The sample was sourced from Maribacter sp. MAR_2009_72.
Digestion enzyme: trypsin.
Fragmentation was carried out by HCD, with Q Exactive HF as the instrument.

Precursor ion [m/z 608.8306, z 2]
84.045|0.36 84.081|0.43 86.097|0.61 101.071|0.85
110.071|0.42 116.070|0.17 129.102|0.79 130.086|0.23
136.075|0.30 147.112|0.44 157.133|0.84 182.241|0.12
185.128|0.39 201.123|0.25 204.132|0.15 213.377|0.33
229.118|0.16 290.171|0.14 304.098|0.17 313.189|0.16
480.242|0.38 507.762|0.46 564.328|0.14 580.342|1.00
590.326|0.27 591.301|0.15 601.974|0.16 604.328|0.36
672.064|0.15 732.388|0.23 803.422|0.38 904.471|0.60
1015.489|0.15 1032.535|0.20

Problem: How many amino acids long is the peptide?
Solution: A total of 11 residues.

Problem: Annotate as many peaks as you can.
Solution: y1 = 147.11, y2 = 290.17, y5 = 604.33, y6 = 732.39, y7 = 803.42, y8 = 904.47, y9 = 1032.54, b2 = 185.13, b3 = 313.19, y1-H2O = 129.10, y1-NH3 = 130.09, y9-NH3 = 1015.49, y9-H2O²⁺ = 507.76, a2 = 157.13, imm Q-NH3 = 84.05, imm K-NH3 = 84.08, imm L/I = 86.10, imm Q = 101.07

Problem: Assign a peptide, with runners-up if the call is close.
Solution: ALQTAQSNLE(+14.02)K
How sure: 0.90

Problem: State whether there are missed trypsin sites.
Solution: No missed sites.

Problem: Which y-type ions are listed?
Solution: y1, y2, y5, y6, y7, y8 and y9.

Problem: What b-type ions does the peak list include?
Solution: b2 and b3.

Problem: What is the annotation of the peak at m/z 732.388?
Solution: It is y6 at m/z 732.388: the last 6 residues (QSNLEK), charge 1+.